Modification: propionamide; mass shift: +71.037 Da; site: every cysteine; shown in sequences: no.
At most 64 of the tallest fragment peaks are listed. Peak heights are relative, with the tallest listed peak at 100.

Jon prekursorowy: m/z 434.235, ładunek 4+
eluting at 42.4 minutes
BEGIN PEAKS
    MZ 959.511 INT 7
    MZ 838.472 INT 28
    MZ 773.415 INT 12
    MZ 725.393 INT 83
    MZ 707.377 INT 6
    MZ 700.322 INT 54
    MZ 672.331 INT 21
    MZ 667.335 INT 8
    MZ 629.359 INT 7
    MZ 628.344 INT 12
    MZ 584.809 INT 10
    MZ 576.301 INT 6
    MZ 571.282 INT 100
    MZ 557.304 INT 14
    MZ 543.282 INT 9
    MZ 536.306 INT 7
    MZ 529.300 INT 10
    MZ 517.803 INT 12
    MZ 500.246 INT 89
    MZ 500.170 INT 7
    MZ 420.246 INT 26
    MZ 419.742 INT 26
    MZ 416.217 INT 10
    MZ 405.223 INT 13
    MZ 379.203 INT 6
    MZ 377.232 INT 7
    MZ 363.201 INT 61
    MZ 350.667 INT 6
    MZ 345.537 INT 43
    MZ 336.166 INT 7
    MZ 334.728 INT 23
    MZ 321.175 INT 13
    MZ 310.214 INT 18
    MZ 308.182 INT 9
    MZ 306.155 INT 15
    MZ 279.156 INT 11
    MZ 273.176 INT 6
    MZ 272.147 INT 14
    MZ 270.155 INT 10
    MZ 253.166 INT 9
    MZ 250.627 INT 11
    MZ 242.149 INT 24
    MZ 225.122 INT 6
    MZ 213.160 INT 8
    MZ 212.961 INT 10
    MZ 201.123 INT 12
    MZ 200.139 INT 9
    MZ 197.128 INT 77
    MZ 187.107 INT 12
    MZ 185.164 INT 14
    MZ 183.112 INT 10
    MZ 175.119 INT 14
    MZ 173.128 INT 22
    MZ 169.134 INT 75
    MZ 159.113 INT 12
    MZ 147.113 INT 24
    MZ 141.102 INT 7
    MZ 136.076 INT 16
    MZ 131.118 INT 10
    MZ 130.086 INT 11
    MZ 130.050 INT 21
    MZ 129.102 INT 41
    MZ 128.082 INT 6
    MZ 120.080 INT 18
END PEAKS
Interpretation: LRDDAEPVLPAHVSSK (prob. 99%)
PTMs: none | Chemical formula: C75H124N22O25 | Calculated mass: 1732.9108 Da | Explained intensity: 73% | Bonds covered: 10 of 15 | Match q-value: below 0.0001 | Protein match: Mitochondrial coenzyme A transporter SLC25A42 (SLC25A42, E1B8B9) | Position in protein: 12-27 | Order taken from the database: L1-D4, P7-V8
Fragment assignments:
147.113,y1+
321.175,y3+
420.246,y4+
557.304,y5+
279.156,y5++
628.344,y6+
725.393,y7+
363.201,y7++
838.472,y8+
419.742,y8++
517.803,y10++
345.537,y10+++
500.246,b4+
250.627,b4++
571.282,b5+
700.322,b6+
350.667,b6++
707.377,b13++
129.102,y1-H2O+
130.086,y1-NH3+
253.166,b2-NH3+
672.331,a6+
159.113,int VS-CO
169.134,int PV-CO
185.164,int VL-CO
187.107,int VS
197.128,int PV
213.160,int VL
306.155,int PAH
310.214,int PVL
405.223,int PAHV

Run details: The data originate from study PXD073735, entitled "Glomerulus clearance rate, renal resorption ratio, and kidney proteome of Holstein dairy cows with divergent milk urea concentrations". Sample species: Bos taurus. Sample details: strain: German Holstein; material: kidney cortex and medulla; medium: total mixed ration, 15% crude protein. Proteolysis: trypsin. Instrument of acquisition: Q Exactive HF.